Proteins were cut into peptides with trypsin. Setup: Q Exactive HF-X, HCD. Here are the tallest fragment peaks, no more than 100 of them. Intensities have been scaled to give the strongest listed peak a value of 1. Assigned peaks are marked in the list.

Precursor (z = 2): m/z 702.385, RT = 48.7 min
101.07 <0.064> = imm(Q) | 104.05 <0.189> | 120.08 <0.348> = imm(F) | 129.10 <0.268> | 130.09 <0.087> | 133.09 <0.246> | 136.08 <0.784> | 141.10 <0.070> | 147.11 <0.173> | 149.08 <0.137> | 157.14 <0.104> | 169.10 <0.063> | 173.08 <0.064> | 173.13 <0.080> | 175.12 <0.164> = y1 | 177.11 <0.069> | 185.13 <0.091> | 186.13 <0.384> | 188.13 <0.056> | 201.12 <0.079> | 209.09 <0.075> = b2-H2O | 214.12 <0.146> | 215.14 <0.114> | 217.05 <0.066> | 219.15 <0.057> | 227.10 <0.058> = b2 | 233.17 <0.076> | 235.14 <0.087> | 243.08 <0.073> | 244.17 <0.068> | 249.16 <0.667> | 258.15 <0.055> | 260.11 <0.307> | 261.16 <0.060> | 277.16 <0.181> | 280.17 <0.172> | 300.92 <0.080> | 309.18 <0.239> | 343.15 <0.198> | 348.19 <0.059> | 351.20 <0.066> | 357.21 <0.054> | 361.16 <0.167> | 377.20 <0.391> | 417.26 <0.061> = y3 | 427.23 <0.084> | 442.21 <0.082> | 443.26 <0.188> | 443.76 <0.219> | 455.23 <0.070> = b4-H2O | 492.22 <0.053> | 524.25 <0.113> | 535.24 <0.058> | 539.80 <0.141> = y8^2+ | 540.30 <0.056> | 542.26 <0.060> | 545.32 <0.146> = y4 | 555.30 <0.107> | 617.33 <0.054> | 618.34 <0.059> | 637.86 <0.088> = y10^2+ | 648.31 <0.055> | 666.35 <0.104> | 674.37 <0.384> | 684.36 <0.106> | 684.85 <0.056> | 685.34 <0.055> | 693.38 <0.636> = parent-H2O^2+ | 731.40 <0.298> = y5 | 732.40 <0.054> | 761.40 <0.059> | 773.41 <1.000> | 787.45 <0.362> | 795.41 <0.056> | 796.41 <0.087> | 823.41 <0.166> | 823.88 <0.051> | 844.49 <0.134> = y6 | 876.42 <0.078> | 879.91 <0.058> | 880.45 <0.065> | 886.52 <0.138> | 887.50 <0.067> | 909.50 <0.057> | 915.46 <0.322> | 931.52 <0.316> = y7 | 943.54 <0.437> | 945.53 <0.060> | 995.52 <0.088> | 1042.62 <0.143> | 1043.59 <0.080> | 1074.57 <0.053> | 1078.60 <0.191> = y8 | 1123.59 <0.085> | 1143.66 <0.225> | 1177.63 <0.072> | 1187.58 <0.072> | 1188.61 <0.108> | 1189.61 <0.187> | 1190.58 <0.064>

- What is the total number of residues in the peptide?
  The peptide is 11 residues long.

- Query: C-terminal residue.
  R (arginine).

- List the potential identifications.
  EPVFSLWQNKR, 99%
Apparently also in the isolation window: MQTVGVIGTGNIGR, 2+, precursor 701.89. Ions: 260.11 [b2], 361.16 [b3], 674.37 [y7], 787.45 [y8], 886.52 [y9], 943.54 [y10], 1143.66 [y12]